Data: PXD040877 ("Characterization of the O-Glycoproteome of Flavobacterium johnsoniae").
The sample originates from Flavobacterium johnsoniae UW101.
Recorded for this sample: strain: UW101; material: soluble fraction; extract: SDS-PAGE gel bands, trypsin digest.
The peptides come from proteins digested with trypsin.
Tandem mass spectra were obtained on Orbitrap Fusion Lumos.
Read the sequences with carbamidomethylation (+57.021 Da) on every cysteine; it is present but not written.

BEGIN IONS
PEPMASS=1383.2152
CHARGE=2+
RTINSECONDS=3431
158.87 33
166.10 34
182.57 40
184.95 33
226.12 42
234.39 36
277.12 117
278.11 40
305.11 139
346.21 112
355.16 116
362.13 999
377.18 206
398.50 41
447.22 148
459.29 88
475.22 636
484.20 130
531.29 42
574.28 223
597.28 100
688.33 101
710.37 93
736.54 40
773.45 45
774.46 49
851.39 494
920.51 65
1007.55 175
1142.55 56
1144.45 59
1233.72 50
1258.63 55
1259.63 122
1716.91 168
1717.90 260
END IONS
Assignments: y(3) 346.21, y(4) 459.29, y(7) 773.45, y(8) 920.51, y(9) 1007.55, y(11) 1233.72, y(15) 1716.91, b(2) 305.11, b(3) 362.13, b(4) 475.22, b(5) 574.28, b(6) 688.33, b(7) 851.39, a(2) 277.12, a(4) 447.22, internal PQ 226.12, internal NY 278.11, internal PQE 355.16, internal VNY 377.18, internal PQEE 484.20, internal PQEEL 597.28, internal PQEELL 710.37, y(15) isotope 1717.90
Likeliest peptide: [+26.0157]-DYGLVNYVVPQEELLSFTNVIAQK (confidence 90%)
Calculated monoisotopic mass: 2764.4323 Da; Precursor error: -6.0 ppm; Bonds covered: 13 of 23; Protein's organism: Flavobacterium johnsoniae